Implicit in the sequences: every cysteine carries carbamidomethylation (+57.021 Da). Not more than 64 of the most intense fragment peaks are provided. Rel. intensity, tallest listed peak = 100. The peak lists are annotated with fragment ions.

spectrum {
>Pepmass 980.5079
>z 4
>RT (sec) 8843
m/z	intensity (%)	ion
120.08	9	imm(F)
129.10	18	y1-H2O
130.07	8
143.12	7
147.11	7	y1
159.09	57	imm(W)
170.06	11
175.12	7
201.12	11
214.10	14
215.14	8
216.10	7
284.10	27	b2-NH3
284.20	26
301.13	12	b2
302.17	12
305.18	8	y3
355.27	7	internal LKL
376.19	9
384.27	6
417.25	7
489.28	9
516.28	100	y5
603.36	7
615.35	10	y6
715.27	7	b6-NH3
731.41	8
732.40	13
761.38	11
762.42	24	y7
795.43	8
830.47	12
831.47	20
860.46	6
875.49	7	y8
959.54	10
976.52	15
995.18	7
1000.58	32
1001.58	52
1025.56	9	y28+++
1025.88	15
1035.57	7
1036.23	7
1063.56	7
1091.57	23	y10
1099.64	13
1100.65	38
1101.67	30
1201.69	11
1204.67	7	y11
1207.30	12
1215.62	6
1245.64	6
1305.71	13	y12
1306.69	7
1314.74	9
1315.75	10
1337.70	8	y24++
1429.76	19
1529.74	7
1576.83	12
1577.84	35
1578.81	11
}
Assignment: WNTDNTLGTEISWENKLAEGLKLTLDTIFVPNTGK - 0.90
Formula: C176H276N44O57
Intensity explained: 37%
Bond coverage: 12 of 34
Taxon: Mus musculus
Residues the ladder does not order: W1-N2, T3-L7, G8-I11, S12-L23, D26-T27, P31-N32, T33-G34

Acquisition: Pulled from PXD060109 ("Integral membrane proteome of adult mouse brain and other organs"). In terms of species, the sample is from Mus musculus. Sample conditions: genotype: wild type; material: spleen; extract: integral membrane fraction (carbonate-extracted); time: adult. The digest was prepared with trypsin.